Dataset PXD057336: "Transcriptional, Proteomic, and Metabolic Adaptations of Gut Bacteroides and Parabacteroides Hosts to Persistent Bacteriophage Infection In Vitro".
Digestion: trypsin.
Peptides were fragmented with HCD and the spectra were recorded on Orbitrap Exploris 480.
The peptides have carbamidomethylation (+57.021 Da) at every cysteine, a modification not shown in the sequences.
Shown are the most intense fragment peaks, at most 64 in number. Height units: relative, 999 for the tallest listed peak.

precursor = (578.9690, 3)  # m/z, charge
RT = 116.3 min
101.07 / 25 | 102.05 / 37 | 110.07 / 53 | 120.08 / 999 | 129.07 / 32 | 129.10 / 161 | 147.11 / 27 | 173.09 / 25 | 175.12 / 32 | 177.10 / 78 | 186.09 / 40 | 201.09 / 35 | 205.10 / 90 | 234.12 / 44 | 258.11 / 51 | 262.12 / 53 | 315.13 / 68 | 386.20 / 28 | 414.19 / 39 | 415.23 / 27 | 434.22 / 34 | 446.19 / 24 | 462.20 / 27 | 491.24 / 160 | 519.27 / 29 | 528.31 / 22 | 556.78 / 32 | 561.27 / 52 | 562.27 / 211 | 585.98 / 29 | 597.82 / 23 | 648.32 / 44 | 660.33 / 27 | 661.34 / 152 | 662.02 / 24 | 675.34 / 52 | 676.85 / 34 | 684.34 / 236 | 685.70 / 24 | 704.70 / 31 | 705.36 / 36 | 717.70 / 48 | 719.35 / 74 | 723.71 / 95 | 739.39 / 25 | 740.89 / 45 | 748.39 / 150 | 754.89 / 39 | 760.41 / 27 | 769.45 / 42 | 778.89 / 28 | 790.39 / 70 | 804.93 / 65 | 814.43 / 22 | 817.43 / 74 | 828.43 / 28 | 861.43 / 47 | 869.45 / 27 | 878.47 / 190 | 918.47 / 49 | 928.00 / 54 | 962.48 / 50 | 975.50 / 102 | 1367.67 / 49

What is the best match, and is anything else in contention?
NFVDALITAAAESEGVK
Assignment confidence: 0.99

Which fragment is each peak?
120.08 imm. F, 129.10 y1-H2O, 719.35 y7, 790.39 y8, 262.12 b2, 962.48 y10, 861.43 y9, 648.32 y6, 234.12 a2, 102.05 imm. E, 519.27 y5, 660.33 b6, 147.11 y1
Likely also present: FGGAEVFIKPASHGTGVVAGGAMR/4 at m/z 579.80, with 175.12 y1, 205.10 b2, 434.22 y4, 462.20 b5, 491.24 y5, 561.27 b6, 562.27 y6, 661.34 y7, 760.41 y8, 817.43 y9, 918.47 y10, 975.50 y11, 1367.67 y15